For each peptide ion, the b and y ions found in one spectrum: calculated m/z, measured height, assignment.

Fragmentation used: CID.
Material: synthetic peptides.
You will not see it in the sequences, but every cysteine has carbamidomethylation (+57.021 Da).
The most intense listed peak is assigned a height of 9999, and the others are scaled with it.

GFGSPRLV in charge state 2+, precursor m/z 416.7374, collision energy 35
205.097 = 3300 <b2>;
262.119 = 700 <b3>;
314.692 = 200 <y6^2>;
349.151 = 5297 <b4>;
358.198 = 500 <b7^2>;
387.271 = 100 <y3>;
388.227 = 200 <y7^2>;
484.324 = 8398 <y4>;
571.356 = 1000 <y5>;
628.378 = 9999 <y6>;
715.389 = 400 <b7>

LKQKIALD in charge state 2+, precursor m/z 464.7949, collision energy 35
134.045 = 100 <y1>;
242.186 = 2800 <b2>;
247.129 = 1200 <y2>;
306.216 = 100 <b5^2>;
318.166 = 600 <y3>;
341.734 = 300 <b6^2>;
370.245 = 1400 <b3>;
398.276 = 9599 <b7^2>;
408.253 = 6000 <y7^2>;
431.250 = 600 <y4>;
498.340 = 500 <b4>;
559.345 = 1700 <y5>;
611.424 = 1100 <b5>;
682.461 = 2300 <b6>;
687.404 = 9999 <y6>;
795.545 = 600 <b7>;
815.499 = 600 <y7>

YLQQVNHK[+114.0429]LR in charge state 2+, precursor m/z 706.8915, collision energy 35
277.155 = 800 <b2>;
288.203 = 1500 <y2>;
391.225 = 400 <y5^2>;
405.213 = 1200 <b3>;
440.759 = 200 <y6^2>;
504.789 = 600 <y7^2>;
530.341 = 3999 <y3>;
533.272 = 1600 <b4>;
563.294 = 300 <b8^2>;
568.818 = 3401 <y8^2>;
619.836 = 400 <b9^2>;
625.360 = 2300 <y9^2>;
632.340 = 1700 <b5>;
667.400 = 4399 <y4>;
746.383 = 300 <b6>;
781.443 = 9999 <y5>;
880.511 = 5497 <y6>;
883.442 = 1200 <b7>;
1008.570 = 4599 <y7>;
1125.580 = 1200 <b8>;
1136.628 = 1400 <y8>;
1238.664 = 1600 <b9>;
1249.712 = 100 <y9>

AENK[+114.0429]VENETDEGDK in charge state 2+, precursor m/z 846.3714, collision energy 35
262.140 = 200 <y2>;
319.161 = 1100 <y3>;
448.204 = 2600 <y4>;
557.268 = 2400 <b4>;
563.231 = 1500 <y5>;
568.241 = 300 <y10^2>;
656.336 = 4399 <b5>;
664.278 = 3899 <y6>;
689.310 = 2099 <y11^2>;
715.805 = 100 <b12^2>;
746.332 = 6699 <y12^2>;
773.319 = 100 <b13^2>;
785.379 = 2500 <b6>;
793.321 = 2900 <y7>;
810.853 = 800 <y13^2>;
899.422 = 700 <b7>;
907.364 = 5497 <y8>;
1028.464 = 1100 <b8>;
1036.406 = 9999 <y9>;
1129.512 = 500 <b9>;
1135.475 = 7499 <y10>;
1244.539 = 2500 <b10>;
1373.582 = 900 <b11>;
1377.613 = 600 <y11>;
1430.603 = 300 <b12>;
1491.656 = 400 <y12>;
1545.630 = 1100 <b13>

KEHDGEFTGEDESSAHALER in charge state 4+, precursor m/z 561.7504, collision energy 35
175.119 = 300 <y1>;
244.645 = 200 <y4^2>;
255.619 = 100 <b4^2>;
258.145 = 100 <b2>;
284.130 = 100 <b5^2>;
304.162 = 400 <y2>;
313.174 = 400 <y5^2>;
334.482 = 200 <b9^3>;
348.693 = 800 <y6^2>;
372.176 = 100 <y10^3>;
377.496 = 200 <b10^3>;
392.209 = 500 <y7^2>;
395.204 = 200 <b3>;
415.190 = 200 <y11^3>;
417.246 = 500 <y3>;
422.185 = 1700 <b7^2>;
434.197 = 200 <y12^3>;
435.725 = 1600 <y8^2>;
458.853 = 600 <b12^3>;
467.880 = 1600 <y13^3>;
472.709 = 3501 <b8^2>;
488.283 = 1000 <y4>;
500.246 = 1500 <y9^2>;
501.220 = 800 <b9^2>;
510.231 = 400 <b4>;
516.902 = 1600 <y14^3>;
540.553 = 1700 <b15^3>;
567.252 = 100 <b5>;
578.924 = 200 <y16^3>;
586.240 = 400 <b16^3>;
622.281 = 1800 <y11^2>;
623.255 = 1200 <b11^2>;
625.342 = 700 <y5>;
647.613 = 300 <b18^3>;
650.792 = 9999 <y12^2>;
662.952 = 400 <y18^3>;
687.776 = 500 <b12^2>;
690.628 = 300 <b19^3>;
696.379 = 1300 <y6>;
701.316 = 2900 <y13^2>;
731.292 = 400 <b13^2>;
774.808 = 1400 <b14^2>;
783.411 = 400 <y7>;
810.326 = 300 <b15^2>;
843.363 = 700 <b7>;
870.443 = 200 <y8>;
944.411 = 200 <b8>;
993.925 = 100 <y18^2>

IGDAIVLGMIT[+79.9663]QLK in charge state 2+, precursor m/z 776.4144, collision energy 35
260.197 = 200 <y2>;
286.140 = 500 <b3>;
357.177 = 900 <b4>;
388.255 = 400 <y3>;
470.261 = 1500 <b5>;
541.788 = 200 <y9^2>;
569.329 = 5000 <b6>;
598.330 = 200 <y10^2>;
633.848 = 100 <y11^2>;
682.413 = 7099 <b7>;
691.362 = 500 <y12^2>;
719.872 = 700 <y13^2>;
739.435 = 1000 <b8>;
813.394 = 1300 <y6>;
870.475 = 9999 <b9>;
983.559 = 5497 <b10>;
1082.568 = 4099 <y9>;
1164.573 = 200 <b11>;
1195.652 = 1100 <y10>;
1292.632 = 200 <b12>;
1405.716 = 700 <b13>